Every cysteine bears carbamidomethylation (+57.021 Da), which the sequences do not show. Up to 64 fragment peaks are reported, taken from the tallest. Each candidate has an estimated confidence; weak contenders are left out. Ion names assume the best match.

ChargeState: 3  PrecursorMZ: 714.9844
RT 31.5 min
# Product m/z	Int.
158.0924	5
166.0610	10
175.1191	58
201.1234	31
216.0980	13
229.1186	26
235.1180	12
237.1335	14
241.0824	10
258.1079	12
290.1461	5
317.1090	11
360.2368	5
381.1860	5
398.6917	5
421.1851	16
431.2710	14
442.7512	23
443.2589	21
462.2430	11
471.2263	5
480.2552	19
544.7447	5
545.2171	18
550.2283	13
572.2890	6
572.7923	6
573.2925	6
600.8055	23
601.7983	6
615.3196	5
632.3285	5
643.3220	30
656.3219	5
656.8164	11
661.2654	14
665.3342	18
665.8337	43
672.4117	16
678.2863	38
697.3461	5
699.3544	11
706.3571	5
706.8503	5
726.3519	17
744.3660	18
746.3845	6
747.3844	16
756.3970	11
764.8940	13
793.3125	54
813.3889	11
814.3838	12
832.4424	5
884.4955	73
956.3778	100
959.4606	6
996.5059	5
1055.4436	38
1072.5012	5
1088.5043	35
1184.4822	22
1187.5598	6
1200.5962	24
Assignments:
956.3778: y7
175.1191: y1
793.3125: y6
678.2863: y5
1055.4436: y8
1088.5043: b10
201.1234: internal EV-28
643.3220: b6
229.1186: internal EV
1184.4822: y9
480.2552: b5
744.3660: b7
726.3519: b7-18
421.1851: y3
237.1335: b2
661.2654: y5-17
216.0980: internal SQ
550.2283: y4
258.1079: internal QE
462.2430: b5-18
813.3889: b8-18
959.4606: b9
1187.5598: b11
615.3196: a6
544.7447: b10^2
471.2263: b9-18^2
158.0924: y1-17
381.1860: b4
290.1461: y2
ID: VHGSVYTSQEVYDQEMDR
Estimated probability: 99%
Mods: none | Elemental formula: C90H135N25O34S | Calculated mass: 2141.9324 Da | Mass error: -0.5 ppm | Share of listed intensity explained: 57% | Bond coverage: 14 of 17 | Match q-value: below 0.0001 | From protein: Dioxygenase hydroxylase component alpha subunit (FRAAL3402, Q0RKB2) | Taxon: Frankia alni | Measured neutral mass: 2141.931 Da

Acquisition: Origin (species): Frankia alni ACN14a. Experimental condition: strain: ACN14a. Cleavage enzyme: trypsin. The mass spectrometer was Q Exactive.